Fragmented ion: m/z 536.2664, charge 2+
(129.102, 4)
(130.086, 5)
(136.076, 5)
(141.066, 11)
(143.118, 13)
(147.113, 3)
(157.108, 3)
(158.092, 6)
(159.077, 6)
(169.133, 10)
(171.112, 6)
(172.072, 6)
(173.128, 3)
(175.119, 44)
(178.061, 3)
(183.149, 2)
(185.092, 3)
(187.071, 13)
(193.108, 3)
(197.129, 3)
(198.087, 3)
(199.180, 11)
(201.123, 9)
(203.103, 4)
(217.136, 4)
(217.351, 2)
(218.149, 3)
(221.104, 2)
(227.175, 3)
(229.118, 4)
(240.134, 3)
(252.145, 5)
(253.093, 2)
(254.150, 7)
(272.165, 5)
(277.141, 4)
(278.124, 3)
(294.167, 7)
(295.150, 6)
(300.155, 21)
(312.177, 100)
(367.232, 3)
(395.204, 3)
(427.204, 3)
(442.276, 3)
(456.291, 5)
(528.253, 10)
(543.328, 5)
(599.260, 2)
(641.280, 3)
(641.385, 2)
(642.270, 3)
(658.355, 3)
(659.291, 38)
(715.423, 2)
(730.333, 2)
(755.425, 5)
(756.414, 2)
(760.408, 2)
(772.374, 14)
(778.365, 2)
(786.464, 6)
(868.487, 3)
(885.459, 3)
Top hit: ADLIMTDHR [99%]
PTMs: none | Elemental formula: C44H74N14O15S | Error: +0.3 ppm | Matched intensity: 64% | Bond coverage: 7 of 8 | Protein: Phenylalanine--tRNA ligase beta subunit (pheT, B4ETL1) | Neutral mass: 1070.518 Da | Stretches of unproven order: A1-D2
Fragment annotation:
| m/z | ion |
|---|---|
| 157.11 | y1-H2O+ |
| 158.09 | y1-NH3+ |
| 159.08 | a2+ |
| 175.12 | y1+ |
| 187.07 | b2+ |
| 199.18 | internal LI-CO |
| 201.12 | internal DL-CO |
| 227.18 | internal LI |
| 229.12 | internal DL |
| 253.09 | internal DH |
| 294.17 | y2-H2O+ |
| 295.15 | y2-NH3+ |
| 300.16 | b3+ |
| 312.18 | y2+ |
| 427.20 | y3+ |
| 528.25 | y4+ |
| 641.28 | y5-H2O+ |
| 642.27 | y5-NH3+ |
| 659.29 | y5+ |
| 772.37 | y6+ |
| 885.46 | y7+ |

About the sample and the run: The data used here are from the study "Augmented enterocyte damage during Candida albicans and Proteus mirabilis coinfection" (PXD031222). Organisms in this study: Candida albicans and Proteus mirabilis HI4320. Recorded for this sample: strain: HI4320; medium: KBM cell culture medium; treatment: none (unconditioned medium); time: 5 h. The sample was digested using trypsin. The mass spectrometer was Q Exactive HF.